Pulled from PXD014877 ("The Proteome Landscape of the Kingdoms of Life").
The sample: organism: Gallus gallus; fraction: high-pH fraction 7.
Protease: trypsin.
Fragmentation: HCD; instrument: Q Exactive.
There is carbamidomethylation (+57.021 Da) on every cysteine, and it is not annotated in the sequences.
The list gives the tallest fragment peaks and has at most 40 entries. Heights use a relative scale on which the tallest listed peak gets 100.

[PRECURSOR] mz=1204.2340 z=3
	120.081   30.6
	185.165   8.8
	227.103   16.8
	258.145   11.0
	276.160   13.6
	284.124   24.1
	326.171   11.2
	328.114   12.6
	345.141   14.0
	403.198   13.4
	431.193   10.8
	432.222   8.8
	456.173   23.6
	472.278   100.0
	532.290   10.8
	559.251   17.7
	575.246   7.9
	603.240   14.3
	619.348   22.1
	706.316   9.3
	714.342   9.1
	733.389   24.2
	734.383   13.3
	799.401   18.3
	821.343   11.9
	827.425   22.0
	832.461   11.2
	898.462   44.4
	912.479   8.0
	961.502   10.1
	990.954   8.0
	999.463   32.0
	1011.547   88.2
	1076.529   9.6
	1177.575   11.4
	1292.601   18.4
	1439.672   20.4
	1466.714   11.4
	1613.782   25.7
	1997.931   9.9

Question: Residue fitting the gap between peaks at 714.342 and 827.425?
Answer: Peak-to-peak difference 113.083; matches leucine or isoleucine (L/I), residue mass 113.084.

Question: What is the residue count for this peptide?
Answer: Length: 31 residues.

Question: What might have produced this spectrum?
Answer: VLGFCHLALPDDQFPEGFQFDTDEVNFPVEK [0.99]

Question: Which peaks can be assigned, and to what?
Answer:
mz,ion
472.28,y4
619.35,y5 +F
733.39,y6 +N
832.46,y7 +V
961.50,y8 +E
1076.53,y9 +D
1177.58,y10 +T
1292.60,y11 +D
1439.67,y12 +F
1997.93,y17
999.46,y17(2+)
714.34,b6
827.43,b7 +L
898.46,b8 +A
1011.55,b9 +L
1466.71,b13
1613.78,b14 +F
258.15,y2-H2O
990.95,y17-NH3(2+)
185.17,a2
227.10,int. PE
284.12,int. PEG
326.17,int. LPD
328.11,int. PDD
431.19,int. FPEG
456.17,int. PDDQ
559.25,int. PEGFQ
603.24,int. PDDQF
120.08,imm(F)

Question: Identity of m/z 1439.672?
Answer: m/z: 1439.672 | Ion: y12 | Description: the last 12 residues (FDTDEVNFPVEK), charge 1+

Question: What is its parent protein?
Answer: Sodium/potassium-transporting ATPase subunit alpha-1 (ATP1A1, P09572, Gallus gallus), residues 550 to 580.

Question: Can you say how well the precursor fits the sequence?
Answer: Theory gives m/z 1204.2327; the error is then +1.1 ppm.

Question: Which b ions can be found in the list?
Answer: b6, b7, b8, b9, b13 and b14.